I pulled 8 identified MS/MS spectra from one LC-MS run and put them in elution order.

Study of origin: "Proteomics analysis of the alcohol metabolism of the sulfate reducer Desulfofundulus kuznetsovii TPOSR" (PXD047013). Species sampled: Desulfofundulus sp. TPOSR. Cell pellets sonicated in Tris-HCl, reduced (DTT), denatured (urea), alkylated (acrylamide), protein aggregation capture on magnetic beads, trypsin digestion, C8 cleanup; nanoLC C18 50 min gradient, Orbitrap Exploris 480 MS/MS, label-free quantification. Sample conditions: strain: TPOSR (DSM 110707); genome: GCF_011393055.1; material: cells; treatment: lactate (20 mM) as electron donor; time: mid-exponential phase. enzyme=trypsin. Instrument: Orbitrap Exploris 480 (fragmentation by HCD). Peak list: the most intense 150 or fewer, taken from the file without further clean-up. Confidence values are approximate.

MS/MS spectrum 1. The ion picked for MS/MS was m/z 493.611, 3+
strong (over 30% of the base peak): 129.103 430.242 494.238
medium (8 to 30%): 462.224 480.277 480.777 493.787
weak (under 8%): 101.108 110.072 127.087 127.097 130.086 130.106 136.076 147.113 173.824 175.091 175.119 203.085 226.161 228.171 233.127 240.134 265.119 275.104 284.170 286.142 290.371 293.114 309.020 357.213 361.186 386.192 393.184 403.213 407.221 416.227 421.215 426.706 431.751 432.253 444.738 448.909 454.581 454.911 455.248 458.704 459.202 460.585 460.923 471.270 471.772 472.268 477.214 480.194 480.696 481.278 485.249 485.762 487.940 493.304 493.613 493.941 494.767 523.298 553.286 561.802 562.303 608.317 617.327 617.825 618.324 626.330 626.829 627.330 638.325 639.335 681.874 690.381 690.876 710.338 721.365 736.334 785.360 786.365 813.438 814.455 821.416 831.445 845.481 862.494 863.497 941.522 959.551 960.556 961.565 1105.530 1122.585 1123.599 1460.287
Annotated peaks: [(101.108, "immonium K"), (110.072, "immonium H"), (129.103, "y1-H2O"), (130.086, "y1-NH3"), (130.106, "y1-H2O iso1"), (136.076, "immonium Y"), (147.113, "y1"), (228.171, "b2"), (284.170, "y2"), (357.213, "b3"), (431.751, "y7++"), (432.253, "y7++ iso1"), (460.585, "y11+++"), (460.923, "y11+++ iso1"), (471.270, "y8-H2O++"), (471.772, "y8-H2O++ iso1"), (480.277, "y8++"), (480.777, "y8++ iso1"), (481.278, "y8++ iso2"), (487.940, "precursor-NH3+++"), (493.613, "precursor+++"), (553.286, "y9-NH3++"), (561.802, "y9++"), (562.303, "y9++ iso1"), (617.327, "b5"), (617.825, "y10-NH3++"), (618.324, "y10-NH3++ iso1"), (626.330, "y10++"), (626.829, "y10++ iso1"), (627.330, "y10++ iso2"), (681.874, "y11-NH3++"), (690.381, "y11++"), (845.481, "y7-NH3"), (862.494, "y7"), (863.497, "y7 iso1"), (941.522, "y8-H2O"), (959.551, "y8"), (960.556, "y8 iso1"), (961.565, "y8 iso2"), (1122.585, "y9")]
Putative peptide: VKEYPPERPVHK (0.99)
Calculated mass: 1477.8041 Da
Observed mass: 1477.811 Da

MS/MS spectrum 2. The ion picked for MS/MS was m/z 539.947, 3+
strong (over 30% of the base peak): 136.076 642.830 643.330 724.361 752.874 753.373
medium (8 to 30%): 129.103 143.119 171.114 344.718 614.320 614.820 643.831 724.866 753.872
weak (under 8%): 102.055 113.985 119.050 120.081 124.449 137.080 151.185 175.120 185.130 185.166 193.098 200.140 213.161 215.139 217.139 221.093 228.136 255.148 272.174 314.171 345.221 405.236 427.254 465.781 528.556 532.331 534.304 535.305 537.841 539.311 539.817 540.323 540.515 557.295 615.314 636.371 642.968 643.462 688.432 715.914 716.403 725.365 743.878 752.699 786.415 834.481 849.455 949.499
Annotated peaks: [(120.081, "immonium F"), (136.076, "immonium Y"), (137.080, "immonium Y iso1"), (143.119, "a2"), (171.114, "b2"), (175.120, "y1"), (193.098, "int GY-CO"), (221.093, "int GY"), (255.148, "y2-NH3"), (272.174, "y2"), (344.718, "y5++"), (345.221, "y5++ iso1"), (532.331, "y4"), (557.295, "y8++"), (614.320, "y10++"), (614.820, "y10++ iso1"), (642.830, "y11++"), (643.330, "y11++ iso1"), (643.831, "y11++ iso2"), (688.432, "y5"), (724.361, "y12++"), (724.866, "y12++ iso1"), (725.365, "y12++ iso2"), (752.874, "y13++"), (753.373, "y13++ iso1"), (753.872, "y13++ iso2"), (949.499, "y7-NH3")]
Putative peptide: LGYGGGFYDRFLPR (0.99)
Calculated mass: 1616.8100 Da
Protein: 5-formyltetrahydrofolate cyclo-ligase (SAMN02745219_03256, A0A1M6LVY5)
Observed mass: 1616.819 Da

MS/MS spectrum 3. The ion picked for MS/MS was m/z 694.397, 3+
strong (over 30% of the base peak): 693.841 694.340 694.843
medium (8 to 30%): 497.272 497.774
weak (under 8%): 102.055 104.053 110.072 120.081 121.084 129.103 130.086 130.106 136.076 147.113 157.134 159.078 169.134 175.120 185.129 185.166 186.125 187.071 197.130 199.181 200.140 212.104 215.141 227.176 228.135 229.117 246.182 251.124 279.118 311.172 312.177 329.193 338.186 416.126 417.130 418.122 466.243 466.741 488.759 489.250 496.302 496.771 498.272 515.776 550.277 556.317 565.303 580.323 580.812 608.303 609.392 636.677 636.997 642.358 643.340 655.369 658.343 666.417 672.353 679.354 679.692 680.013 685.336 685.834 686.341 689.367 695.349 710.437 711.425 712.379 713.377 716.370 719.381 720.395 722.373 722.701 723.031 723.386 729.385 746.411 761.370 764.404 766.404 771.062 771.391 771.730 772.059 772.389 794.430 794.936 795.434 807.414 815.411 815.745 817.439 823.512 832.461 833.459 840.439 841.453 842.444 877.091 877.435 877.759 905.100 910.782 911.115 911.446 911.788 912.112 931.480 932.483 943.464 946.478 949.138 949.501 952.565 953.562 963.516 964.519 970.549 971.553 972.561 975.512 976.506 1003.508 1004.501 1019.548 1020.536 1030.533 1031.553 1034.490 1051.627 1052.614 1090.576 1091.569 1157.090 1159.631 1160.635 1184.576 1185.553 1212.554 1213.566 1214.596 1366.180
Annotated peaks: [(102.055, "immonium E"), (110.072, "immonium H"), (175.120, "y1"), (466.243, "b10++"), (466.741, "b10++ iso1"), (496.302, "y4"), (515.776, "b11++"), (550.277, "b6"), (556.317, "b12-H2O++"), (565.303, "b12++"), (609.392, "y5"), (710.437, "y6"), (761.370, "b8"), (823.512, "y7"), (931.480, "b10"), (932.483, "b10 iso1"), (952.565, "y8"), (953.562, "y8 iso1"), (1030.533, "b11"), (1051.627, "y9")]
Putative peptide: NGGHLAPNLGVVELTLALHR (0.99)
Calculated mass: 2080.1542 Da
Protein: 1-deoxy-D-xylulose-5-phosphate synthase (dxs, A0A1M6I6A2)
Observed mass: 2080.169 Da

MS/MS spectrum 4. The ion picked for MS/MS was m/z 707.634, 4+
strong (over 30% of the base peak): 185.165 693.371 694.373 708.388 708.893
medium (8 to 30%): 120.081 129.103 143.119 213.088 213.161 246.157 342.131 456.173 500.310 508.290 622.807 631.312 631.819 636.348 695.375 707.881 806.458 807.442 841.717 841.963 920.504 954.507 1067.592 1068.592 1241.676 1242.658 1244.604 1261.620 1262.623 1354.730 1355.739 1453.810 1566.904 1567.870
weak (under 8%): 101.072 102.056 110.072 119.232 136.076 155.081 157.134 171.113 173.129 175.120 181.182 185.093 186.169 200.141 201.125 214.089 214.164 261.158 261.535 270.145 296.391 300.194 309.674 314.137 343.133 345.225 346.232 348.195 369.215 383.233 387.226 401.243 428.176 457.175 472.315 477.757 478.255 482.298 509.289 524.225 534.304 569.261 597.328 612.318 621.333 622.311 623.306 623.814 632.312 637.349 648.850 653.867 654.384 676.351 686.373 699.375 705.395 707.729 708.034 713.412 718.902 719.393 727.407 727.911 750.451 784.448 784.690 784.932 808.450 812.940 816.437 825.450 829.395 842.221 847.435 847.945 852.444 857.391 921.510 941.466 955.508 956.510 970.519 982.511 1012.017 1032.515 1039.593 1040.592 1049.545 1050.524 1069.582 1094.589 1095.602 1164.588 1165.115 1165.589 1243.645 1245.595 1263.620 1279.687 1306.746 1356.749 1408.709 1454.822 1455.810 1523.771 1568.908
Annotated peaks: [(101.072, "immonium Q"), (102.056, "immonium E"), (120.081, "immonium F"), (136.076, "immonium Y"), (143.119, "int LG-CO"), (171.113, "int LG"), (173.129, "int SL-CO"), (175.120, "y1"), (185.093, "int PD-CO"), (185.165, "a2"), (186.169, "a2 iso1"), (201.125, "int SL"), (213.088, "int PD"), (213.161, "b2"), (214.089, "int PD iso1"), (214.164, "b2 iso1"), (246.157, "y2"), (261.158, "int LF"), (300.194, "b3"), (342.131, "int PED"), (343.133, "int PED iso1"), (345.225, "y3"), (369.215, "b4-H2O"), (387.226, "b4"), (456.173, "int PDEN"), (457.175, "int PDEN iso1"), (472.315, "a5"), (482.298, "b5-H2O"), (500.310, "b5"), (508.290, "y4"), (509.289, "y4 iso1"), (569.261, "int PDENL"), (597.328, "b11++"), (622.311, "y11-H2O++"), (622.807, "y11-NH3++"), (623.306, "y11-NH3++ iso1"), (623.814, "y11-NH3++ iso2"), (631.312, "y11++"), (631.819, "y11++ iso1"), (636.348, "y5"), (637.349, "y5 iso1"), (653.867, "b12++"), (676.351, "y6-NH3"), (693.371, "y6"), (694.373, "y6 iso1"), (695.375, "y6 iso2"), (718.902, "b13-NH3++"), (727.407, "b13++"), (727.911, "b13++ iso1"), (806.458, "y7"), (920.504, "y8"), (921.510, "y8 iso1"), (954.507, "b17++"), (1032.515, "y9-NH3"), (1049.545, "y9"), (1094.589, "b10"), (1244.604, "y11-NH3"), (1261.620, "y11"), (1262.623, "y11 iso1"), (1263.620, "y11 iso2"), (1306.746, "b12"), (1453.810, "b13"), (1454.822, "b13 iso1"), (1566.904, "b14")]
Putative peptide: IVSSLPEDRPVLFIPDENLGQYVAR (0.99)
Calculated mass: 2826.4916 Da
Protein: Quinolinate synthase (nadA, A0A1M6DZT5)
Observed mass: 2826.507 Da

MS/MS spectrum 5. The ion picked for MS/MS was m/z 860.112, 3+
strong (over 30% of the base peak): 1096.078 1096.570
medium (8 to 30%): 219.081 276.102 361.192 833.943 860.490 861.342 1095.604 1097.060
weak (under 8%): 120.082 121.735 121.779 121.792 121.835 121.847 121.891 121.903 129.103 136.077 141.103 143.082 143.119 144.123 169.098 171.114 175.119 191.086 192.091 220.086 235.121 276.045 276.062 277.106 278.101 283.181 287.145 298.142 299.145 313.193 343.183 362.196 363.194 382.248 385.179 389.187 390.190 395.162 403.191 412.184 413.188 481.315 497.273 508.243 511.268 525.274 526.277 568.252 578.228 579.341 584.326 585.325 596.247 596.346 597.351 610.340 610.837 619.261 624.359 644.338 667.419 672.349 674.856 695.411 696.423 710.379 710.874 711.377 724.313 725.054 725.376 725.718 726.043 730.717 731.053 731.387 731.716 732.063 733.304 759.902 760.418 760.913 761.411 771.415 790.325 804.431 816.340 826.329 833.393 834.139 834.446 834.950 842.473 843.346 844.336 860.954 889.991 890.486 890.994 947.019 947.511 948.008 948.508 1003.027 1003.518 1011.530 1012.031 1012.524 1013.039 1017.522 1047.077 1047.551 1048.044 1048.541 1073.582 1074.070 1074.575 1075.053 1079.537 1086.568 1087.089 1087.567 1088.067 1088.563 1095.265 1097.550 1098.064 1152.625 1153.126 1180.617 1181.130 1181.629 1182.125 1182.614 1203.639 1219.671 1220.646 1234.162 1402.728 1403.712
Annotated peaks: [(120.082, "immonium F"), (175.119, "y1"), (191.086, "a2"), (192.091, "a2 iso1"), (219.081, "b2"), (220.086, "b2 iso1"), (276.102, "b3"), (277.106, "b3 iso1"), (361.192, "a4"), (362.196, "a4 iso1"), (389.187, "b4"), (390.190, "b4 iso1"), (579.341, "y4"), (610.340, "y10++"), (610.837, "y10++ iso1"), (674.856, "y11++"), (710.379, "y12++"), (759.902, "y13++"), (804.431, "y6-NH3"), (889.991, "y15++"), (1003.027, "y17-NH3++"), (1011.530, "y17++"), (1086.568, "y19-H2O++"), (1180.617, "y21++"), (1219.671, "y10"), (1402.728, "y12-NH3")]
Putative peptide: SMGIPAENIFVAENGQVLEFTRR (0.90)
Calculated mass: 2577.3010 Da
Protein: Ribonuclease J (rnj, A0A1M6B740)
Observed mass: 2577.314 Da

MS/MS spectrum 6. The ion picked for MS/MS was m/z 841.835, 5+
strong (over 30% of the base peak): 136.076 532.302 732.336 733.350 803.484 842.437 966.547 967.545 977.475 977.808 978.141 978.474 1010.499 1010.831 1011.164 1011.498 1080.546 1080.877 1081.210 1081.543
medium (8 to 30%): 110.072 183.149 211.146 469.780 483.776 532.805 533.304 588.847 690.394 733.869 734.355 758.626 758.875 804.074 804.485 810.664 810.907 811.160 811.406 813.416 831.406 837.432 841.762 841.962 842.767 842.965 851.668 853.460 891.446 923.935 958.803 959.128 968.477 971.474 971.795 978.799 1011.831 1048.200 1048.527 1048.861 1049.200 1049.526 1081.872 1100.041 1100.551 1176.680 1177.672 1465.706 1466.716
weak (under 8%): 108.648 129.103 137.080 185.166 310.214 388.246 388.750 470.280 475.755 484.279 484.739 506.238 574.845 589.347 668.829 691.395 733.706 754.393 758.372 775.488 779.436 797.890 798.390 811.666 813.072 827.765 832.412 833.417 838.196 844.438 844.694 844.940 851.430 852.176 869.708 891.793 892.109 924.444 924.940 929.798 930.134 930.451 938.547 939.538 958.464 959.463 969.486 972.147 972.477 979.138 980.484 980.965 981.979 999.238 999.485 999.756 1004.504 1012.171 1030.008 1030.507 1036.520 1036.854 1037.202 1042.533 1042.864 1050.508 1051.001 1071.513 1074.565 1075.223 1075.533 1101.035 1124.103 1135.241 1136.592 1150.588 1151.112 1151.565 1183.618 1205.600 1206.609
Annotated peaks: [(110.072, "immonium H"), (136.076, "immonium Y"), (137.080, "immonium Y iso1"), (183.149, "int PL-CO"), (185.166, "a2"), (211.146, "int PL"), (310.214, "int PLV"), (483.776, "b8++"), (484.279, "b8++ iso1"), (484.739, "y8++"), (506.238, "y4"), (532.302, "b9++"), (532.805, "b9++ iso1"), (533.304, "b9++ iso2"), (588.847, "b10++"), (589.347, "b10++ iso1"), (690.394, "b6"), (691.395, "b6 iso1"), (732.336, "y6"), (775.488, "a7"), (797.890, "y13++"), (798.390, "y13++ iso1"), (803.484, "b7"), (804.485, "b7 iso1"), (813.072, "y20+++"), (831.406, "y7"), (832.412, "y7 iso1"), (833.417, "y7 iso2"), (923.935, "y15++"), (924.444, "y15++ iso1"), (924.940, "y15++ iso2"), (938.547, "a8"), (958.464, "y24+++"), (958.803, "y24+++ iso1"), (966.547, "b8"), (967.545, "b8 iso1"), (968.477, "y8"), (969.486, "y8 iso1"), (971.474, "y16-H2O++"), (977.475, "y25+++"), (977.808, "y25+++ iso1"), (978.141, "y25+++ iso2"), (978.474, "y25+++ iso3"), (980.484, "y16++"), (1010.499, "y26+++"), (1010.831, "y26+++ iso1"), (1011.164, "y26+++ iso2"), (1011.498, "y26+++ iso3"), (1030.008, "y17++"), (1030.507, "y17++ iso1"), (1048.200, "y27+++"), (1048.527, "y27+++ iso1"), (1048.861, "y27+++ iso2"), (1049.200, "y27+++ iso3"), (1080.546, "y28+++"), (1080.877, "y28+++ iso1"), (1081.210, "y28+++ iso2"), (1081.543, "y28+++ iso3"), (1150.588, "y19++"), (1176.680, "b10"), (1465.706, "y12"), (1466.716, "y12 iso1")]
Putative peptide: IVGRYTIYPLVGSDFSHLQVLHDEPWTLHVPEEMAR (0.99)
Calculated mass: 4204.1204 Da
Protein: Galactose-1-phosphate uridylyltransferase (SAMN02745219_00899, A0A1M6DGM1)
Observed mass: 4204.139 Da

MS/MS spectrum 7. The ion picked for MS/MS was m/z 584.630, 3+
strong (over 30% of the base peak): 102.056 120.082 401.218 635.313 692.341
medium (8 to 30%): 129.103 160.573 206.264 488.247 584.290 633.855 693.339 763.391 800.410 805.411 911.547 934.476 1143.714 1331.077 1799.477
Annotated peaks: [(102.056, "immonium E"), (120.082, "immonium F"), (401.218, "y3"), (488.247, "y4"), (635.313, "y5"), (692.341, "y6"), (693.339, "y6 iso1"), (800.410, "b7-H2O"), (805.411, "y7"), (934.476, "y8")]
Putative peptide: FTMPVLEELGFSPER (0.90)
Calculated mass: 1750.8600 Da
Protein: Heterodisulfide reductase subunit F (GFC01_12495, A0A6N7IV98)
Observed mass: 1750.868 Da

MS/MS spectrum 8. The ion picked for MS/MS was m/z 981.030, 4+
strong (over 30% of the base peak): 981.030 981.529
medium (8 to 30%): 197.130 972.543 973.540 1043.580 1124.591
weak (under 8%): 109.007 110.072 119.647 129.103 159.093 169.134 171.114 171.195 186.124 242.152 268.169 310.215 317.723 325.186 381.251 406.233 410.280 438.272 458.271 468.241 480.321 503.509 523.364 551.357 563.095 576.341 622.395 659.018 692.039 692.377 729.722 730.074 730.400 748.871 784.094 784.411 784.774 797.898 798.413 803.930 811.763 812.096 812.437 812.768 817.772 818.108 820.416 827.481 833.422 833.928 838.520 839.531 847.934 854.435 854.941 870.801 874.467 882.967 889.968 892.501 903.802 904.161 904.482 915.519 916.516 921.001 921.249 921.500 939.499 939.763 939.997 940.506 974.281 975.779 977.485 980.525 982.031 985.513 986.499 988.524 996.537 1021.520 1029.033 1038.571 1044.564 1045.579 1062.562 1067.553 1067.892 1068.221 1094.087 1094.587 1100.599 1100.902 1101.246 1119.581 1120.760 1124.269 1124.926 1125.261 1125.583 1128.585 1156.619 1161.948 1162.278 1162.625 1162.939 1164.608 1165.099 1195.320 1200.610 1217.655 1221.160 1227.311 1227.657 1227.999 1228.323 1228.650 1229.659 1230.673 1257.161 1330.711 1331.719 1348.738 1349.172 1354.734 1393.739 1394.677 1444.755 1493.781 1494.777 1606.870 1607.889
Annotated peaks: [(110.072, "immonium H"), (129.103, "y1-H2O"), (159.093, "y3-H2O++"), (171.114, "b2"), (242.152, "b3"), (268.169, "int APV"), (310.215, "int PVL"), (381.251, "int APVL"), (406.233, "y4"), (410.280, "a5"), (438.272, "b5"), (458.271, "y9++"), (480.321, "int PVLAV"), (523.364, "a6"), (551.357, "b6"), (576.341, "y6"), (622.395, "b7"), (803.930, "y15++"), (915.519, "y9"), (916.516, "y9 iso1"), (972.543, "y10"), (973.540, "y10 iso1"), (981.030, "precursor++++"), (1043.580, "y11"), (1067.553, "y30+++"), (1067.892, "y30+++ iso1"), (1068.221, "y30+++ iso2"), (1124.269, "y32+++"), (1161.948, "y33+++"), (1162.278, "y33+++ iso1"), (1227.311, "y35+++"), (1229.659, "y12"), (1230.673, "y12 iso1"), (1330.711, "y13"), (1331.719, "y13 iso1"), (1493.781, "y14"), (1494.777, "y14 iso1"), (1606.870, "y15"), (1607.889, "b17")]
Putative peptide: LGAPVLAVTNVVDSSIAREADHVLYTWAGPEIAVASTK (0.90)
Calculated mass: 3920.0684 Da
Protein: Glutamine--fructose-6-phosphate aminotransferase [isomerizing] (glmS, A0A1M6E4Q7)
Observed mass: 3920.091 Da